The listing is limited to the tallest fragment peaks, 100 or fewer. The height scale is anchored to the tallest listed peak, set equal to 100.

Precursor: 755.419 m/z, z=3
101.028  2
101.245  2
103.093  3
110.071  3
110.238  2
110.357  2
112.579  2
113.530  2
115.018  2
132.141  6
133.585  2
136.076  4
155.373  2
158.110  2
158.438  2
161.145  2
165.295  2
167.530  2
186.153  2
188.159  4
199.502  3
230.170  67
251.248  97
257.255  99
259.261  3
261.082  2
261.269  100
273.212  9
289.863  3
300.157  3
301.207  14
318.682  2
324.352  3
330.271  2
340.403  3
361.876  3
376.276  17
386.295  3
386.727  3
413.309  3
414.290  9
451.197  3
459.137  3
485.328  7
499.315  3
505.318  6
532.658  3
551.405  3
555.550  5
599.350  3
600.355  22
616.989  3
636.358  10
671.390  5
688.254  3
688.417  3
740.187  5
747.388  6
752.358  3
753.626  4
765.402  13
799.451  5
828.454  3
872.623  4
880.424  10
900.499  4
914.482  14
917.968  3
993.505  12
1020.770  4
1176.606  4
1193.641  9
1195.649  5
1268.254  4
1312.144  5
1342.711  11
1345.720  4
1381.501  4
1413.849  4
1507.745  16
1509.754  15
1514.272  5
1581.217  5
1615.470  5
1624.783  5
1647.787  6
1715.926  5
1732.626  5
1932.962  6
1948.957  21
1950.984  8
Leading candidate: [TMT6plex]-ALADAQDK[TMT6plex]LDEMEK[TMT6plex]
Certainty: 99%
Modifications: a TMT 6/10/11-plex tag on the N-terminus, a TMT 6/10/11-plex tag on K8 and a TMT 6/10/11-plex tag on K14
Chemical formula: C89[13C]12H169N20[15N]3O32S
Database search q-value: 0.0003
From protein: Spectrin beta (MGAL_10B018928, A0A8B6F9T9)
Species: Mytilus galloprovincialis
Measured neutral mass: 2263.235 Da
Peak labels: 376.276 y1 +K[TMT6plex]; 505.318 y2 +E; 636.358 y3 +M; 318.682 y3²⁺; 765.402 y4 +E; 880.424 y5 +D; 993.505 y6 +L; 301.207 b1 +[TMT6plex]-A; 414.290 b2 +L; 485.328 b3 +A; 600.355 b4 +D; 671.390 b5 +A; 799.451 b6 +Q; 914.482 b7 +D; 747.388 y4-H2O; 273.212 a1; 386.295 a2; 300.157 internal-LAD; 230.170 tag ion

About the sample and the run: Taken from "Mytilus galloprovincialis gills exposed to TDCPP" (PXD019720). The sample is from Mytilus galloprovincialis. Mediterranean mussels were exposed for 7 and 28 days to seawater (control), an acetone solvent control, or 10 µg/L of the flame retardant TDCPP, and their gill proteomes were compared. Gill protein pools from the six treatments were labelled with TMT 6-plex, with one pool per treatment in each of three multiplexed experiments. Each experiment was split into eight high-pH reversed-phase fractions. The enzyme used for digestion was trypsin. The data come from LTQ Orbitrap Elite.